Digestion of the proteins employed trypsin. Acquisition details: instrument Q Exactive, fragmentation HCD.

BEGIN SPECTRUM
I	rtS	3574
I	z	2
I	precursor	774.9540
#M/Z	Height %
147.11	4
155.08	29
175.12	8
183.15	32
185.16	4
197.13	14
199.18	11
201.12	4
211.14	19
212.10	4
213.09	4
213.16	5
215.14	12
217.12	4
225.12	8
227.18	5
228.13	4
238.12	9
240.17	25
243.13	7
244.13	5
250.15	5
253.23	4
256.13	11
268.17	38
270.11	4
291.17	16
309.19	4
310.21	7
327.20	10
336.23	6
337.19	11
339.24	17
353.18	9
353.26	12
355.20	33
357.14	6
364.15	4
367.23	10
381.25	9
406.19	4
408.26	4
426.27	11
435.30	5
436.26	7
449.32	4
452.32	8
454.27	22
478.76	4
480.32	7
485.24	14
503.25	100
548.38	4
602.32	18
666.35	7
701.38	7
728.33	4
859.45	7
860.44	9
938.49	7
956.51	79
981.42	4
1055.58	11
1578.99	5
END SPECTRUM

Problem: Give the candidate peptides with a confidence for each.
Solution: LLGPIVPGTVVPN[Deamidated]GSK (confidence 0.99)

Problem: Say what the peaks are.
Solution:
147.11: y1
199.18: a2
217.12: y2-NH3
227.18: b2
238.12: internal PGT-H2O
256.13: internal PGT
268.17: internal LGP
270.11: internal PN[Deamidated]G
291.17: y3
310.21: internal PIV
353.26: a4
355.20: internal VPGT
357.14: internal PN[Deamidated]GS
367.23: internal GPIV
381.25: b4
406.19: y4
454.27: internal PGTVV
478.76: y10 2+
485.24: y5-H2O
503.25: y5
602.32: y6
701.38: y7
859.45: y9
938.49: y10-H2O
956.51: y10
1055.58: y11